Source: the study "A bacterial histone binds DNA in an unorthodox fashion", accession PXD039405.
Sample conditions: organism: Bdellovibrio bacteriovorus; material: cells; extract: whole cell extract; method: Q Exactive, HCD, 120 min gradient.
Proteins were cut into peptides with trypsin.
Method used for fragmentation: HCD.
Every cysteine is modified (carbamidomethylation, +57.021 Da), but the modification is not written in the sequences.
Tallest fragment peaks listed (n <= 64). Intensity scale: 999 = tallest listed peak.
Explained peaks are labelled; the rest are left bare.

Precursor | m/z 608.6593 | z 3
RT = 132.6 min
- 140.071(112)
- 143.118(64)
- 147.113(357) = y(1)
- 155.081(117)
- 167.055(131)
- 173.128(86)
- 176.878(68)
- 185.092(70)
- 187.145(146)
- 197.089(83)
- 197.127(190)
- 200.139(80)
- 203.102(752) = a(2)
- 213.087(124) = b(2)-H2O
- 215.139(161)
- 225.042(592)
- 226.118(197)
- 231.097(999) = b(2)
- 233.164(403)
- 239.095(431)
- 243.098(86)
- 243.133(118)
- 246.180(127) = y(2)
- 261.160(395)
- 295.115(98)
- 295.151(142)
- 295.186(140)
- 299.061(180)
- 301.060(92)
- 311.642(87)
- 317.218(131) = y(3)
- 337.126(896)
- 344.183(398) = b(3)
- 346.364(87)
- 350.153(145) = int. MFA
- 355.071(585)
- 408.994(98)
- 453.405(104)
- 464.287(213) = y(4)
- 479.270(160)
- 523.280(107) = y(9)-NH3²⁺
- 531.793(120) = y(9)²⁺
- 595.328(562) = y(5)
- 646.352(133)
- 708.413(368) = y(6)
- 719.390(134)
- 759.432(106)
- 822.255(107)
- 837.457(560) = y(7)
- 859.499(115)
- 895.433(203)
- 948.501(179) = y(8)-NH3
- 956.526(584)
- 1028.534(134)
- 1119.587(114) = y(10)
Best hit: TEIFLTGPQEIMFAVK 99%
Modified residues: none | Theoretical neutral mass: 1822.9539 Da | Cleavages seen: 11 of 15 | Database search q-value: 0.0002 | Source protein: Aspartokinase (B9G79_15730, A0A1Z3NBR4) | Position in protein: 304-319